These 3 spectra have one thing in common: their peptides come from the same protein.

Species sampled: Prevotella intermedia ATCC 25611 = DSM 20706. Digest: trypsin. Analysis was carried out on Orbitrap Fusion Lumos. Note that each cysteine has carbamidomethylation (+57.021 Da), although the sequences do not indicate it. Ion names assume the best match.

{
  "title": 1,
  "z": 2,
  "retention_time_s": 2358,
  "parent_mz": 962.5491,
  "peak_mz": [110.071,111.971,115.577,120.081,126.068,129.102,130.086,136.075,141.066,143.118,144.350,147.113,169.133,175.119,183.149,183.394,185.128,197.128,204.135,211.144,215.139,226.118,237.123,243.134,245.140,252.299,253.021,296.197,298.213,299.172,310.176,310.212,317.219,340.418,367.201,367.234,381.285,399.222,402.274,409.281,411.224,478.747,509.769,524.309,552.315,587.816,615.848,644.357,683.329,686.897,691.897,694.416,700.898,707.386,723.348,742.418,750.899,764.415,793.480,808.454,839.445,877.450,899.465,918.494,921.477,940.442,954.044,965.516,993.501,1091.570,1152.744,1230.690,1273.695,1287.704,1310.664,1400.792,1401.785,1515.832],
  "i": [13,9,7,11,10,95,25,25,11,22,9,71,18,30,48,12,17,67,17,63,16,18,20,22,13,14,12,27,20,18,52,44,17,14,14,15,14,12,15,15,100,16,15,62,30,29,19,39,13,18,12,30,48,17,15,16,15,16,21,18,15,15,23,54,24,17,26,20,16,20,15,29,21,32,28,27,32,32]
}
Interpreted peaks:
* 147.11 = y1 +K
* 310.18 = y2 +Y
* 411.22 = y3 +T
* 694.42 = y6 +GLI
* 793.48 = y7 +V
* 1515.83 = y13
* 211.14 = b2 +LP
* 310.21 = b3 +V
* 409.28 = b4 +V
* 524.31 = b5 +D
* 509.77 = b9++
* 1230.69 = b11 +LV
* 615.85 = b11++
* 1287.70 = b12 +G
* 644.36 = b12++
* 1400.79 = b13 +L
* 700.90 = b13++
* 129.10 = y1-H2O
* 130.09 = y1-NH3
* 691.90 = b13-H2O++
* 183.15 = a2
* 381.29 = a4
* 954.04 = precursor-NH3++
* 169.13 = internal PV-CO
* 197.13 = internal PV
* 215.14 = internal IT
* 296.20 = internal PVV
* 110.07 = H immonium
* 136.08 = Y immonium
* 1401.79 = b13 13C
Suggested sequence: LPVVDKDNHLVGLITYK [0.99]

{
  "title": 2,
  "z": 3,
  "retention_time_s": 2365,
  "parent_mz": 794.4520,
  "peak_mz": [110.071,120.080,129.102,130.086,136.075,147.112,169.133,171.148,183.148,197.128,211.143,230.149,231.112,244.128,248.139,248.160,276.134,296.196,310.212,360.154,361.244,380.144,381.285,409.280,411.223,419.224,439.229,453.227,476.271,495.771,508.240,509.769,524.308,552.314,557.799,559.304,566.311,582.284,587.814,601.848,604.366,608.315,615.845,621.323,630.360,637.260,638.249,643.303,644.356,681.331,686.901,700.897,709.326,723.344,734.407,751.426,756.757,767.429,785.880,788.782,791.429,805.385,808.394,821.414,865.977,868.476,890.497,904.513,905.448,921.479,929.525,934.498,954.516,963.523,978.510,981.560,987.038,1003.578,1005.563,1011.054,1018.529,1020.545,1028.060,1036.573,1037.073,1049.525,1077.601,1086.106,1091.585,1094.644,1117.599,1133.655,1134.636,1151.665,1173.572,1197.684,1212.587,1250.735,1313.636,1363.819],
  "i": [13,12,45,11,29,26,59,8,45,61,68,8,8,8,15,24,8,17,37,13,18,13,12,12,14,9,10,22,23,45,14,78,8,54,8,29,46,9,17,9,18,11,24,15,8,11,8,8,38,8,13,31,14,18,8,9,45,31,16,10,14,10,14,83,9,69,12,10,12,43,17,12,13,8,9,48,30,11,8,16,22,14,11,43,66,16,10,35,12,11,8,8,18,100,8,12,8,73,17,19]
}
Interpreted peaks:
* 147.11 = y1 +K
* 248.16 = y2 +T
* 361.24 = y3 +I
* 476.27 = y4 +D
* 604.37 = y5 +K
* 868.48 = y7 +TY
* 981.56 = y8 +I
* 1094.64 = y9 +L
* 1151.67 = y10 +G
* 1250.74 = y11 +V
* 1363.82 = y12 +L
* 929.53 = y16++
* 987.04 = y17++ +D
* 1036.57 = y18++ +V
* 1086.11 = y19++ +V
* 1134.64 = y20++ +P
* 756.76 = y20+++
* 211.14 = b2 +LP
* 310.21 = b3 +V
* 409.28 = b4 +V
* 524.31 = b5 +D
* 767.43 = b7 +KD
* 1018.53 = b9 +NH
* 509.77 = b9++
* 566.31 = b10++ +L
* 615.85 = b11++ +V
* 644.36 = b12++ +G
* 700.90 = b13++ +L
* 1011.05 = b18++
* 129.10 = y1-H2O
* 130.09 = y1-NH3
* 230.15 = y2-H2O
* 1133.66 = y10-H2O
* 1028.06 = y18-NH3++
* 557.80 = b10-NH3++
* 183.15 = a2
* 381.29 = a4
* 788.78 = precursor-NH3+++
* 169.13 = internal PV-CO
* 197.13 = internal PV
* 244.13 = internal DK
* 296.20 = internal PVV
* 411.22 = internal PVVD
* 508.24 = internal TYKD
* 110.07 = H immonium
* 136.08 = Y immonium
* 1037.07 = y18++ 13C
Suggested sequence: LPVVDKDNHLVGLITYKDITK [0.99]
Probably co-isolated: QFTYDIPAAYNASK (2+, m/z 794.88): b2 276.13, y4 419.22, y5 582.28, y8 821.41, y9 934.50, y10 1049.53, y11 1212.59, y12 1313.64

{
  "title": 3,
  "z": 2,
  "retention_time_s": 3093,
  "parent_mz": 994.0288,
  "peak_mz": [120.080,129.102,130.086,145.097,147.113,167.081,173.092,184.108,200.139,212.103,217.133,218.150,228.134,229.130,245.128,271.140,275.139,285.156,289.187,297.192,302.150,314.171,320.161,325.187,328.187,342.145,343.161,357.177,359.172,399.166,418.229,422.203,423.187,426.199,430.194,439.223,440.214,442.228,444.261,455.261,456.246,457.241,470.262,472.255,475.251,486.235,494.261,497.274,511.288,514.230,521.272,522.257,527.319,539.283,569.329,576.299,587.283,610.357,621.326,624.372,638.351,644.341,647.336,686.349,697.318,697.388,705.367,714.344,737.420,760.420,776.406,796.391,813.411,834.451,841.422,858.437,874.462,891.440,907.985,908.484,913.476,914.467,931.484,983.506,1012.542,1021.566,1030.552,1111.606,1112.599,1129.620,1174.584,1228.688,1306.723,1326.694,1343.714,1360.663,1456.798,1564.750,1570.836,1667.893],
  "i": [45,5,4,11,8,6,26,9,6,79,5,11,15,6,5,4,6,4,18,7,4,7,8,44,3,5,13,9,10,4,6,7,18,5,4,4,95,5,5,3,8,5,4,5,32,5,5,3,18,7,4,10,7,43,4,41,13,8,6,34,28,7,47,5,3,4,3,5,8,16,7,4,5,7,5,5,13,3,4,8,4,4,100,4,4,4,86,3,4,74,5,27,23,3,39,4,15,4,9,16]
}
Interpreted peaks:
* 147.11 = y1 +K
* 218.15 = y2 +A
* 289.19 = y3 +A
* 418.23 = y4 +E
* 475.25 = y5 +G
* 576.30 = y6 +T
* 647.34 = y7 +A
* 760.42 = y8 +I
* 874.46 = y9 +N
* 931.48 = y10 +G
* 1030.55 = y11 +V
* 1129.62 = y12 +V
* 1228.69 = y13 +V
* 1343.71 = y14 +D
* 1456.80 = y15 +L
* 1570.84 = y16 +N
* 1667.89 = y17 +P
* 834.45 = y17++
* 907.99 = y18++ +F
* 173.09 = b2 +TA
* 320.16 = b3 +F
* 644.34 = b6 +PNL
* 858.44 = b8 +DV
* 129.10 = y1-H2O
* 130.09 = y1-NH3
* 200.14 = y2-H2O
* 457.24 = y5-H2O
* 913.48 = y10-H2O
* 1012.54 = y11-H2O
* 1111.61 = y12-H2O
* 1112.60 = y12-NH3
* 1326.69 = y14-NH3
* 302.15 = b3-H2O
* 514.23 = b5-NH3
* 145.10 = a2
* 184.11 = internal PN-CO
* 212.10 = internal PN
* 217.13 = internal FP-CO
* 245.13 = internal FP
* 271.14 = internal VGN
* 285.16 = internal GNI
* 314.17 = internal DVV
* 325.19 = internal PNL
* 328.19 = internal LDV
* 343.16 = internal NLD
* 359.17 = internal FPN
* 440.21 = internal PNLD
* 442.23 = internal NLDV
* 472.26 = internal FPNL
* 539.28 = internal PNLDV
* 638.35 = internal PNLDVV
* 120.08 = F immonium
* 908.48 = y18++ 13C
Suggested sequence: TAFPNLDVVVGNIATGEAAK [0.99]
Probably co-isolated: LNEVLLPIIEETPPPSVK (2+, m/z 994.57): b2 228.13, b3 357.18, b4 456.25, y5 527.32, b5 569.33, y6 624.37, y9 983.51, y12 1306.72

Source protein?
Inosine-5'-monophosphate dehydrogenase (guaB, A0A0S3ULB8).

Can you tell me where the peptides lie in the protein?
LPVVDKDNHLVGLITYK (197-213), LPVVDKDNHLVGLITYKDITK (197-217), TAFPNLDVVVGNIATGEAAK (280-299).

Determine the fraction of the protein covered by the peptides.
Sequence coverage: 41/504 residues, 8%.